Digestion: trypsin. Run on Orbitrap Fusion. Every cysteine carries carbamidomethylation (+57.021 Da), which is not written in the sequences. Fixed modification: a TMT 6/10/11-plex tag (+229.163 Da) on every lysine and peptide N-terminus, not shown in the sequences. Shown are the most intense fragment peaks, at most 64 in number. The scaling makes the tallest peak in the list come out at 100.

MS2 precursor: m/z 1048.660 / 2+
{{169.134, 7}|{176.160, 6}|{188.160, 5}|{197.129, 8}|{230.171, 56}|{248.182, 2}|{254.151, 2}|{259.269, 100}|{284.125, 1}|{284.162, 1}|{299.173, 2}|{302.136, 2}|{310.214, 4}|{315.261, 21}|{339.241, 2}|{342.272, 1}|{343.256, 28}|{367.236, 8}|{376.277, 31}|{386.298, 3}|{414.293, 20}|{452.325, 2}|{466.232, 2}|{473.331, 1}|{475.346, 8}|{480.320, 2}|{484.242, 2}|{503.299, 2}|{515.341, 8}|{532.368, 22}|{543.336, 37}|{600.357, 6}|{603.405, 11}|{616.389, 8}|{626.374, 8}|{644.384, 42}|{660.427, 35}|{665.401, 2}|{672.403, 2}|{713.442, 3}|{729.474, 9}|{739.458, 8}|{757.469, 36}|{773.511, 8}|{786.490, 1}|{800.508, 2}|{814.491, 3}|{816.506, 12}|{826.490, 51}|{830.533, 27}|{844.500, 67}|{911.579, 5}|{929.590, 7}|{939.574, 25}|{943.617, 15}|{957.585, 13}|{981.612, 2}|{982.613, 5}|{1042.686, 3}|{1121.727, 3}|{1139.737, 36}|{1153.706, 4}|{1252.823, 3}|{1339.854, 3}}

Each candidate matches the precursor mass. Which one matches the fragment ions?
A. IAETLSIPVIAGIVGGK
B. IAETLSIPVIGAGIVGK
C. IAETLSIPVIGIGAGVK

C - IAETLSIPVIGIGAGVK. b and y ions matched: 15 for A, 17 for B and 20 for C.

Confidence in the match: high, 99%
Explained peaks: 844.50 -> b6 | 230.17 -> whole tag | 826.49 -> b6-H2O | 644.38 -> b4 | 543.34 -> b3 | 757.47 -> b5 | 1139.74 -> y10 | 660.43 -> y5 | 376.28 -> y1 | 343.26 -> b1 | 830.53 -> y7 | 939.57 -> b7-H2O | 532.37 -> y3 | 315.26 -> a1 | 414.29 -> b2 | 943.62 -> y8 | 957.59 -> b7 | 816.51 -> a6 | 603.41 -> y4 | 729.47 -> a5 | 515.34 -> a3 | 367.24 -> internal PVIG | 616.39 -> a4 | 773.51 -> y6 | 739.46 -> b5-H2O | 475.35 -> y2 | 197.13 -> internal PV | 626.37 -> b4-H2O | 169.13 -> internal PV-CO | 929.59 -> a7 | 310.21 -> internal IPV | 1153.71 -> b9 | 386.30 -> a2 | 1042.69 -> y9 | 1339.85 -> y12 | 1252.82 -> y11 | 480.32 -> internal PVIGI | 302.14 -> internal AET | 299.17 -> internal GIGA | 284.13 -> internal AET-H2O